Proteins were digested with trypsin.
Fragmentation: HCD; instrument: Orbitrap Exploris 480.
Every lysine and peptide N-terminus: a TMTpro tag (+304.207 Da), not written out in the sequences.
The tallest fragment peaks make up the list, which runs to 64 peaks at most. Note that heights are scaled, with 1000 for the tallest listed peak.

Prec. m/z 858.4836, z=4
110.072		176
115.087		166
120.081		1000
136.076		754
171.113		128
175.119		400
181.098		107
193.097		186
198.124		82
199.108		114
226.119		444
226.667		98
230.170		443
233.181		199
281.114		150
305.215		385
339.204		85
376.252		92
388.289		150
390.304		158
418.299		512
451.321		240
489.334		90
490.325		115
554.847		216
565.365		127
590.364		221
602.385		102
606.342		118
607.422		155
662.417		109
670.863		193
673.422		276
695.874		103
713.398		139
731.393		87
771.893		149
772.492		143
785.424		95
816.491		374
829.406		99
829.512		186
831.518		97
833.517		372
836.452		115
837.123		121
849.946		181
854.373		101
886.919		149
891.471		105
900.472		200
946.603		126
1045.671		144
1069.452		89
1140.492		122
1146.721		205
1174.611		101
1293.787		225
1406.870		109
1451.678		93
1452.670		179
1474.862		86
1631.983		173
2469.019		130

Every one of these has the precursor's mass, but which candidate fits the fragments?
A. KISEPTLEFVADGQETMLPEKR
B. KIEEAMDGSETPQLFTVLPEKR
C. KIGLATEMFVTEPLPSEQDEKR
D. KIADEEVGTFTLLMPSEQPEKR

B, i.e. KIEEAMDGSETPQLFTVLPEKR. b and y ions that find a matching peak: 4 for A, 17 for B, 2 for C and 3 for D.

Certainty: near certain, 99%
Explained peaks:
120.081: immonium F
175.119: y1
305.215: tag ion
339.204: internal-PQL
490.325: b3++
554.847: b4++
590.364: b5++
607.422: y2
713.398: b7++
772.492: internal-LPEK
785.424: b9++
816.491: y11++
833.517: y4
849.946: b10++
891.471: b11-H2O++
900.472: b11++
946.603: y5
1045.671: y6
1146.721: y7
1293.787: y8
1406.870: y9
1631.983: y11